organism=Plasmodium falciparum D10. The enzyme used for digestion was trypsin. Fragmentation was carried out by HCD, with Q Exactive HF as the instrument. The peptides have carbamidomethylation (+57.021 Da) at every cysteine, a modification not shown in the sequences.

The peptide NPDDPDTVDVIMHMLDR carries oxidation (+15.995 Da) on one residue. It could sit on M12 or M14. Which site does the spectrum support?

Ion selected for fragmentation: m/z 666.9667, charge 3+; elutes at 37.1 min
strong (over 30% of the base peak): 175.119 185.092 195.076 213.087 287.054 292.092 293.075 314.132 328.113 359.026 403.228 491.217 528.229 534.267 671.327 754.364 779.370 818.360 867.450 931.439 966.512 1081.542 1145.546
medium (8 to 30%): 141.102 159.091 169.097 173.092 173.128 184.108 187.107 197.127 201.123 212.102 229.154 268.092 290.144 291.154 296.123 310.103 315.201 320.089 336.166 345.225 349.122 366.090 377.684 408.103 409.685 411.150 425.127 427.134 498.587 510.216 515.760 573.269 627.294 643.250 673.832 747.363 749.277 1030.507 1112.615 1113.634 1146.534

The site of modification is M12; the peptide is NPDDPDTVDVIM(ox)HMLDR. Fits M12, not M14: y5++ at 336.166, y4 at 534.267 and y5 at 671.327.

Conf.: 99%
Marked peaks: {"y1": 175.119, "y2": 290.144, "y3": 403.228, "y4": 534.267, "y5": 671.327, "y5++": 336.166, "y6": 818.360, "y6++": 409.685, "y7": 931.439, "y8": 1030.507, "y8++": 515.760, "y9": 1145.546, "y9++": 573.269, "y13++": 779.370, "b2": 212.102, "y6-CH4SO": 754.364, "y6-CH4SO++": 377.684, "y7-CH4SO": 867.450, "y8-CH4SO": 966.512, "y9-CH4SO": 1081.542, "b2-NH3": 195.076, "b3-NH3": 310.103, "b4-NH3": 425.127, "a2": 184.108, "int(PDT-H2O)": 296.123, "int(PDT)": 314.132, "int(PDD)": 328.113, "int(PDTVD)": 528.229, "int(PDTVDV)": 627.294}